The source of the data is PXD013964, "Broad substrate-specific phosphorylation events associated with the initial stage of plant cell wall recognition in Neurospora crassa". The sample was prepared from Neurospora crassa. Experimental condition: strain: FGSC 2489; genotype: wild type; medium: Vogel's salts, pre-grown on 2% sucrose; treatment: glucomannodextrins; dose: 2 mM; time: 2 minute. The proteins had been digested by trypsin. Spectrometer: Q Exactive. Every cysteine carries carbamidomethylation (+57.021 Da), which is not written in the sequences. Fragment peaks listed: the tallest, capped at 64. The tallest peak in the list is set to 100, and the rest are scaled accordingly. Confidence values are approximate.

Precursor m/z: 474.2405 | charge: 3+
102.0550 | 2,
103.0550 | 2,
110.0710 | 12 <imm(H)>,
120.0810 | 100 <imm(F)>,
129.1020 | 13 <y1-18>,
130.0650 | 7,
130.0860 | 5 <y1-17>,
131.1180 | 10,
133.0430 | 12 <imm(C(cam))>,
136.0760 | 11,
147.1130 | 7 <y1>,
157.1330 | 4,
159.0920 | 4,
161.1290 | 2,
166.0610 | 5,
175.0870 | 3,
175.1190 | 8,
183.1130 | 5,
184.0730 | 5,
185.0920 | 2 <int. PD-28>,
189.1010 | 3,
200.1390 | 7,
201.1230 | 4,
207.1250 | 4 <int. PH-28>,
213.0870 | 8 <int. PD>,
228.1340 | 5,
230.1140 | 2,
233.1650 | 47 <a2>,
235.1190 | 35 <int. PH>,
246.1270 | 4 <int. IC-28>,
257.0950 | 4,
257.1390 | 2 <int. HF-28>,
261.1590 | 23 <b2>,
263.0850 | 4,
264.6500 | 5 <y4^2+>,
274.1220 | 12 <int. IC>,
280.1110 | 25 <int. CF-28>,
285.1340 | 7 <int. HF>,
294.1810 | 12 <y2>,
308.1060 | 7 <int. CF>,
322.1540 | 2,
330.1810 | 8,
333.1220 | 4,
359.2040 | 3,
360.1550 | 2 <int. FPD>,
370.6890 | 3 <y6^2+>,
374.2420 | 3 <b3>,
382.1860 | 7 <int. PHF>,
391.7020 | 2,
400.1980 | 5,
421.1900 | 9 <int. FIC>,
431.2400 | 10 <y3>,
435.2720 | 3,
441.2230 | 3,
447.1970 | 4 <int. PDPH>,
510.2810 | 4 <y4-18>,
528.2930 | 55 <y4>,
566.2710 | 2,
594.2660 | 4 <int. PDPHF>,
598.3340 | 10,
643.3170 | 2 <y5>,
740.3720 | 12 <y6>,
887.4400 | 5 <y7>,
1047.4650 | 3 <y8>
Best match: IFICFPDPHFK
How sure: 99%
Mods: only the fixed ones; Monoisotopic mass: 1419.7009 Da; Precursor error: -0.9 ppm; Matched intensity: 77%; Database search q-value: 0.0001; Species: Neurospora crassa; Order not shown by the fragments: I1-F2